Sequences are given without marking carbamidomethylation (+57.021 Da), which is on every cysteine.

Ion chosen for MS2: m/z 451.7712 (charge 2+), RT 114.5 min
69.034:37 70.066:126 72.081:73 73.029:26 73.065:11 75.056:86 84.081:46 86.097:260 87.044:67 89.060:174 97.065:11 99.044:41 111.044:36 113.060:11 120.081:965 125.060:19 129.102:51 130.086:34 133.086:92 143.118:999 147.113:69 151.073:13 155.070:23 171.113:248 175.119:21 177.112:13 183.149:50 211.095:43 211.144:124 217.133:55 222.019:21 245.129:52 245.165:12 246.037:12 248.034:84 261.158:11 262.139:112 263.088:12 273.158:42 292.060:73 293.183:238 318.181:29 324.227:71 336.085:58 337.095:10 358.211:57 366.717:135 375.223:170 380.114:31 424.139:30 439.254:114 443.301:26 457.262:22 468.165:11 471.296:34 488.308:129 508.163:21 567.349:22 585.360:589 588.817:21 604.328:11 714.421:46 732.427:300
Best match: LGFPDILK
Est. probability: 80%
Annotation: 70.066 -> imm. P, 84.081 -> imm. K-NH3, 86.097 -> imm. L/I, 120.081 -> imm. F, 129.102 -> y1-H2O, 130.086 -> y1-NH3, 143.118 -> a2, 147.113 -> y1, 171.113 -> b2, 217.133 -> int. FP-CO, 245.129 -> int. FP, 293.183 -> y5 2+, 318.181 -> b3, 366.717 -> y6 2+, 439.254 -> int. PDIL, 488.308 -> y4, 567.349 -> y5-H2O, 585.360 -> y5, 714.421 -> y6-H2O, 732.427 -> y6

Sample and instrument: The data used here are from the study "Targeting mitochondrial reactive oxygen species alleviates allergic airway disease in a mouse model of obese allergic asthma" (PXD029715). Species listed for the study: Bos taurus and Mus musculus. The study tests whether targeting mitochondrial reactive oxygen species with MitoQuinone alleviates house dust mite induced allergic airway disease in lean (low-fat diet) and obese (high-fat diet) mice. Lung lysates were enriched for cysteine-sulfenylated proteins to profile the airway oxidome across the PBS, HDM and HDM plus MitoQ groups in each diet. Sample details: material: lung tissue; extract: DCP-Bio1 pull-down of cysteine-sulfenylated proteins. Protease used: trypsin. Data were collected on Q Exactive Plus.